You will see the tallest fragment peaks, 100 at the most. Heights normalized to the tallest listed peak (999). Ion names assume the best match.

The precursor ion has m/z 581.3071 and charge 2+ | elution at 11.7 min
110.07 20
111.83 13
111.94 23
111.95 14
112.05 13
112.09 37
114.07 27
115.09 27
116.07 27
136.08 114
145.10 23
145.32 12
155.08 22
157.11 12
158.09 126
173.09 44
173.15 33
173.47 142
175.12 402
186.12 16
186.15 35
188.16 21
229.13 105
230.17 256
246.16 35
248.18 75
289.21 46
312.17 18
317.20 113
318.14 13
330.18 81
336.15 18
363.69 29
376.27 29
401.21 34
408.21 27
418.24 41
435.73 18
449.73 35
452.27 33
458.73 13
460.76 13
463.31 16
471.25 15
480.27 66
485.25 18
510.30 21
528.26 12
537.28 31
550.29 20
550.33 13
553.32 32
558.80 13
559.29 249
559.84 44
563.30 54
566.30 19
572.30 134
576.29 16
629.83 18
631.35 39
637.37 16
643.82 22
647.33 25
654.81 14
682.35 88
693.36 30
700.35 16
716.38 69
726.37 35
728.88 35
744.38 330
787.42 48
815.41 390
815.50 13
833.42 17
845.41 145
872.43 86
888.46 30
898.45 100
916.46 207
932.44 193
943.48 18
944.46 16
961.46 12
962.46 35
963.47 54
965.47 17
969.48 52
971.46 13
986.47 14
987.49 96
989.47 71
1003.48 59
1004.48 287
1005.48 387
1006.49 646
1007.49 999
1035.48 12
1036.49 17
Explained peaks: 175.12 y1 +R, 246.16 y2 +A, 418.24 y4 +AT, 682.35 y6 +TY, 845.41 y7 +Y, 317.20 b1 +[TMT6plex]-S, 480.27 b2 +Y, 744.38 b4 +TY, 815.41 b5 +A, 916.46 b6 +T, 987.49 b7 +A, 157.11 y1-H2O, 158.09 y1-NH3, 229.13 y2-NH3, 330.18 y3-NH3, 401.21 y4-NH3, 563.30 b3-H2O, 726.37 b4-H2O, 898.45 b6-H2O, 969.48 b7-H2O, 289.21 a1, 452.27 a2, 553.32 a3, 716.38 a4, 787.42 a5, 572.30 p-H2O++, 318.14 int TYA-H2O, 336.15 int TYA, 112.09 immonium R-NH3, 136.08 immonium Y, 230.17 intact tag
Suggested sequence: [TMT6plex]-SYTYATAR
Conf.: confident
Calculated monoisotopic mass: 1160.6029 Da; Precursor error: -2.8 ppm; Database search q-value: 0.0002; Source protein: Isovaleryl-CoA dehydrogenase-like protein (CTHT_0013310, G0S1E5); Protein's organism: Chaetomium thermophilum; Measured neutral mass: 1160.600 Da; Residues the ladder does not order: T3-Y4

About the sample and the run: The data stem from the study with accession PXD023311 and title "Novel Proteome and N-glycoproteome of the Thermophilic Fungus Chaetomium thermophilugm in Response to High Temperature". Organism(s): Thermochaetoides thermophila. Conditions of this sample: strain: CGMCC 3.17990; material: mycelium; medium: CCM medium; time: 3 days growth; temperature: 30, 50 and 55 °C mixed in one TMT set; fraction: 14. Protease: trypsin. The peptide ions were fragmented by HCD; the mass spectrometer was Q Exactive Plus.